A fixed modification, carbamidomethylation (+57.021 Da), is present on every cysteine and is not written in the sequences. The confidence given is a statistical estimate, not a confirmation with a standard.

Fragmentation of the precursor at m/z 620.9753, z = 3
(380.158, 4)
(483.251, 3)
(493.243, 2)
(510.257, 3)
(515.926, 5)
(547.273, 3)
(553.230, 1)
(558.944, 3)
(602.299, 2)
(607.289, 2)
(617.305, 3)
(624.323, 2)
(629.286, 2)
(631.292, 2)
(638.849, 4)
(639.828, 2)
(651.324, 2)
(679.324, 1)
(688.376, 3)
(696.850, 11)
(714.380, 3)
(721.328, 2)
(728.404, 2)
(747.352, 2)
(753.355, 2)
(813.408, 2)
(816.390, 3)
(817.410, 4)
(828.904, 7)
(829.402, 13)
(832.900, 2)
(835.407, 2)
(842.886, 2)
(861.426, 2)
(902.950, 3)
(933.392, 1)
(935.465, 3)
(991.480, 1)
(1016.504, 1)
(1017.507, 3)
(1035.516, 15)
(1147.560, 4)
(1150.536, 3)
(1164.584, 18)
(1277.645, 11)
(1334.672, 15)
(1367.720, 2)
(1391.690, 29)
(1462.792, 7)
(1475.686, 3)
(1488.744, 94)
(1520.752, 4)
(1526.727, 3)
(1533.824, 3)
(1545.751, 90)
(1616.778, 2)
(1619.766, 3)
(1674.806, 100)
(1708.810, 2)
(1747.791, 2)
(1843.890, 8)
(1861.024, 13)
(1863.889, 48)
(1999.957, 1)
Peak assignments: y8 (1035.516) | y10 (1277.645) | y11 (1334.672) | y12 (1391.690) | y13 (1488.744) | y14 (1545.751) | y14^3 (515.926) | y15 (1674.806) | y15^3 (558.944) | y5-17 (721.328) | y8-18 (1017.507) | y15-18^2 (828.904) | y15-17^2 (829.402)
Candidate peptides:
1) SVEGPGGLEPSLDEYRR (99%)
Modifications: none
Molecular formula: C79H125N23O29
Theoretical neutral mass: 1859.9014 Da
Mass error: +1.5 ppm
Share of listed intensity explained: 64%
Cleavages seen: 7 of 16
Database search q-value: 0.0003
Protein: Protein FAM171A2 (Fam171a2, A2A699)
Measured neutral mass: 1859.904 Da

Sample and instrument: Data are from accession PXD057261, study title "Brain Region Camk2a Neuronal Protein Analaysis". The sample analysed here came from Mus musculus. Proteolysis: trypsin. Data acquired on timsTOF Pro.